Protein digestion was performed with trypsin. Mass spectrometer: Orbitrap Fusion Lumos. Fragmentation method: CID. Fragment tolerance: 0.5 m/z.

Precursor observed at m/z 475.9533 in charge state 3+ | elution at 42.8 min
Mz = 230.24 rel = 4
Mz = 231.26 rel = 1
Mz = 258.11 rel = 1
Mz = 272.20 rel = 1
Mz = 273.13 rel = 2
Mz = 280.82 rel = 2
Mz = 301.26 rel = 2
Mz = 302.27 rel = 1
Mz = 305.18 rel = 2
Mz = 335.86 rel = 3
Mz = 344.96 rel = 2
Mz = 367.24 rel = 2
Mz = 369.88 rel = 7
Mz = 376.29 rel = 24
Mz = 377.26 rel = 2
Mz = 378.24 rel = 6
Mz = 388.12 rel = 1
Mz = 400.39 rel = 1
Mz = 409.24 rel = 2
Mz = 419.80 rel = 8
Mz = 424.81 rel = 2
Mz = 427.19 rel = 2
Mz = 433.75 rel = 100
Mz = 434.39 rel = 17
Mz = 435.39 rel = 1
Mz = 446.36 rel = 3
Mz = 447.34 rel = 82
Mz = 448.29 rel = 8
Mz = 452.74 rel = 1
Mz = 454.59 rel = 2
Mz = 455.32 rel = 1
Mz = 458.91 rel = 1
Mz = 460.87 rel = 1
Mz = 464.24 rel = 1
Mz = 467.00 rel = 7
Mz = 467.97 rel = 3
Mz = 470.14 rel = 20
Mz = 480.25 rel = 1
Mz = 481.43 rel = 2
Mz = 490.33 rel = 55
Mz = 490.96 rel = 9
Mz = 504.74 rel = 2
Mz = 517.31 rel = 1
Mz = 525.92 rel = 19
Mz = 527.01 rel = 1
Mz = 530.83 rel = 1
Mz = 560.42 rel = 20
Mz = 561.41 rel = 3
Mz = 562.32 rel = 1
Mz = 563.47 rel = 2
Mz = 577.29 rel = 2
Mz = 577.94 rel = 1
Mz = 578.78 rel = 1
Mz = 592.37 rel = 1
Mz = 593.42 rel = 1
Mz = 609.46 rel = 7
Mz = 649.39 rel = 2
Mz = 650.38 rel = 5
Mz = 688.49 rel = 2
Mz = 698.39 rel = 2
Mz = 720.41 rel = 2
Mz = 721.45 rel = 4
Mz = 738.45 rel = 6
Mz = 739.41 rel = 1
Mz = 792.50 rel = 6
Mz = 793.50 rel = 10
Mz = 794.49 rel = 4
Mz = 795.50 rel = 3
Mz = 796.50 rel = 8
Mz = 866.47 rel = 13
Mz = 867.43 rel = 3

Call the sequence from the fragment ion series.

The 3+ precursor at m/z 475.9533 corresponds to a neutral mass of 1424.838 Da.

y series, C-terminal residue first, counted from water plus a proton (19.018):
y1 376.29: +357.27 = K(+229.16)
y2 447.34: +71.05 = A
y3 560.42: +113.08 = L/I
How far from the last y ion to MH+? 865.43 = a stretch of undetermined residues

For the b series, read from the N-terminus and start from a proton (1.007):
b ion 609.46: +608.45 = a stretch of undetermined residues
b ion 738.45: +128.99 = E
b ion 866.47: +128.02 = Q
Subtract the last b ion from the whole peptide (MH+, less water): 541.36 = a stretch of undetermined residues

These singly charged ions give only part of the sequence: [608.45]EQLAK(+229.16). L stands for leucine or isoleucine, which have the same mass.

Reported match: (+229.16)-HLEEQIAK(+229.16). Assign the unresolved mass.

608.45: (+229.16)-HLE, 608.349 by calculation
The peptide's calculated mass is 1424.839 Da.

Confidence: 99%
Fragment assignments: b5++ = 433.75; y2+ = 447.34; b6++ = 490.33; y1+ = 376.29; parent-H2O+++ = 470.14; y3+ = 560.42; b7++ = 525.92; b5+ = 866.47; y2+ 13C = 448.29; b4++ = 369.88; b3+ = 609.46; b4+ = 738.45; b5+ 13C = 867.43; y3+ 13C = 561.41; y1+ 13C = 377.26; y3++ = 280.82; b5-H2O++ = 424.81; y5++ = 409.24; b4+ 13C = 739.41